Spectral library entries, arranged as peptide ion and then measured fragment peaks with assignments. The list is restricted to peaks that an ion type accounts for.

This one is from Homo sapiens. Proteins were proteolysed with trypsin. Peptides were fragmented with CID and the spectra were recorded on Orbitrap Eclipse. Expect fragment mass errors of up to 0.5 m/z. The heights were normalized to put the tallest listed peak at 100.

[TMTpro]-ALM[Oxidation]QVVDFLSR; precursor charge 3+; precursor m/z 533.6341
> 262.16 = 9% [y2]
> 382.80 = 35% [b4++]
> 418.39 = 37% [y7++]
> 432.19 = 100% [b5++]
> 481.88 = 45% [b6++]
> 489.37 = 14% [b2]
> 505.30 = 31% [y4-NH3]
> 612.72 = 12% [b8++ or y10++]
> 636.37 = 9% [b3]
> 637.30 = 30% [y5]
> 638.33 = 7% [y5 isotope]
> 669.48 = 22% [b9++]
> 713.03 = 9% [b10++]
> 736.41 = 83% [y6]
> 737.39 = 20% [y6 isotope]
> 764.40 = 15% [b4]
> 835.47 = 7% [y7]
> 963.53 = 6% [y8]
Conf.: 99%

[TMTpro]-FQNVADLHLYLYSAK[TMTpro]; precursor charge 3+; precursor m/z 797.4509
> 451.34 = 28% [y1]
> 522.39 = 20% [y2]
> 609.38 = 43% [y3]
> 610.45 = 9% [y3 isotope]
> 615.50 = 61% [b8++]
> 650.07 = 8% [y8++]
> 672.05 = 87% [b9++]
> 706.59 = 17% [y9++]
> 753.60 = 100% [b10++]
> 772.48 = 50% [y4]
> 773.45 = 16% [y4 isotope]
> 810.18 = 49% [b11++]
> 885.55 = 26% [y5]
> 886.53 = 9% [y5 isotope]
> 891.71 = 54% [b12++]
> 926.20 = 21% [b13-H2O++]
> 935.21 = 23% [b13++]
> 979.47 = 26% [b6]
> 980.50 = 11% [b6 isotope]
> 1048.63 = 33% [y6]
> 1049.64 = 17% [y6 isotope]
> 1092.60 = 19% [b7]
> 1093.62 = 8% [b7 isotope]
> 1161.69 = 11% [y7]
Conf.: 99%

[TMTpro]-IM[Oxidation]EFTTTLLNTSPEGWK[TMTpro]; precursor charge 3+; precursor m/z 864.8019
> 451.29 = 26% [y1]
> 452.25 = 6% [y1 isotope]
> 460.80 = 14% [y5++]
> 504.31 = 8% [y6++]
> 554.93 = 12% [y7++]
> 602.99 = 10% [y8-H2O++]
> 620.48 = 35% [b8-H2O++]
> 629.54 = 13% [b8++]
> 637.41 = 6% [y2]
> 686.04 = 27% [b9++]
> 694.45 = 12% [y3]
> 784.60 = 18% [b11-H2O++]
> 793.59 = 60% [b11++]
> 828.16 = 100% [b12-H2O++]
> 837.12 = 14% [b12++]
> 920.54 = 67% [y5]
> 921.59 = 27% [y5 isotope]
> 1007.56 = 26% [y6]
> 1008.58 = 12% [y6 isotope]
> 1071.77 = 22% [b16++]
> 1108.58 = 9% [y7]
> 1222.68 = 7% [y8]
> 1257.67 = 6% [b8]
> 1370.80 = 9% [b9]
Conf.: 99%

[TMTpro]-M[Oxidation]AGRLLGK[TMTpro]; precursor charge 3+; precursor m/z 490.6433
> 359.80 = 18% [b4-H2O++]
> 424.11 = 20% [a1]
> 424.92 = 100% [b5++]
> 451.35 = 13% [y1]
> 508.34 = 42% [y2]
> 509.32 = 8% [y2 isotope]
> 510.67 = 10% [b7++]
> 718.42 = 4% [b4-H2O]
> 734.52 = 10% [y4]
Conf.: 95%

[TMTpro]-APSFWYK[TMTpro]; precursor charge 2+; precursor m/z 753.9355
> 376.27 = 42% [b1]
> 451.35 = 43% [y1]
> 614.40 = 21% [y2]
> 707.43 = 18% [b4]
> 744.79 = 18% [p-H2O++]
> 800.51 = 20% [y3]
> 1056.54 = 19% [b6]
> 1131.63 = 100% [y6]
> 1132.61 = 30% [y6 isotope]
Conf.: 95%